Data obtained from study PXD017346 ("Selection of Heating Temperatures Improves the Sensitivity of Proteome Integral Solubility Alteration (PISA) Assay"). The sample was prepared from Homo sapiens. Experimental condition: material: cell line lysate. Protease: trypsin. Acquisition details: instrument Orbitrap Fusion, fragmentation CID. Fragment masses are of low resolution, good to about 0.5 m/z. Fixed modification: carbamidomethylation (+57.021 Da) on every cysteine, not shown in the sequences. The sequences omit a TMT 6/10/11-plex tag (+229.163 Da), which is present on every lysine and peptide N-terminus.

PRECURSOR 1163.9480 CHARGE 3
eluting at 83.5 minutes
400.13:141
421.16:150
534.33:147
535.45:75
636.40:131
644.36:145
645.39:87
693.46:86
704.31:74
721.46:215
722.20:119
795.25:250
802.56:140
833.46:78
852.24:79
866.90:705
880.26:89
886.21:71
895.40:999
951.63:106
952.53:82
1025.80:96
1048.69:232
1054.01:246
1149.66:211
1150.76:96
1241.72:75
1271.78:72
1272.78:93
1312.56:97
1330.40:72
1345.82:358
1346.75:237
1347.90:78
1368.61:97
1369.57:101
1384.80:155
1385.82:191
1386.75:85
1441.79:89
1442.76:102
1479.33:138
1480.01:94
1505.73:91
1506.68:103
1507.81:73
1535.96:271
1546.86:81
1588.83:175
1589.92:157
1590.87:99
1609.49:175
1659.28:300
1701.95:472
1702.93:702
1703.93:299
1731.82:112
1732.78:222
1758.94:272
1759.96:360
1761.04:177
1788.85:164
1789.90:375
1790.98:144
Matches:
  GLPFSAGPTDVLGFLGPECPVTGGTEGLLFVR	99%
Formula: C157[13C]4H250N37[15N]O46S
Theoretical neutral mass: 3488.8217 Da
Precursor error: +0.1 ppm
Matched intensity: 56%
Backbone bonds with an ion: 16 of 31
Protein match: Epithelial splicing regulatory protein 2 (ESRP2, Q9H6T0)
Precursor neutral mass: 3488.822 Da
Fragment assignments: 421.16 y3, 534.33 y4, 636.40 b11 2+, 644.36 b4, 704.31 y6, 721.46 b13 2+, 802.56 b6, 833.46 y7, 866.90 y16 2+, 880.26 b16 2+, 886.21 y17-H2O 2+, 895.40 y17 2+, 951.63 y18 2+, 1048.69 y10, 1054.01 y20 2+, 1149.66 y11, 1150.76 y11 M+1, 1271.78 b11, 1345.82 y13, 1346.75 y13 M+1, 1384.80 b12, 1441.79 b13, 1505.73 y14, 1506.68 y14 M+1, 1588.83 b14, 1589.92 b14 M+1, 1701.95 b15, 1731.82 y16, 1758.94 b16, 1759.96 b16 M+1, 1788.85 y17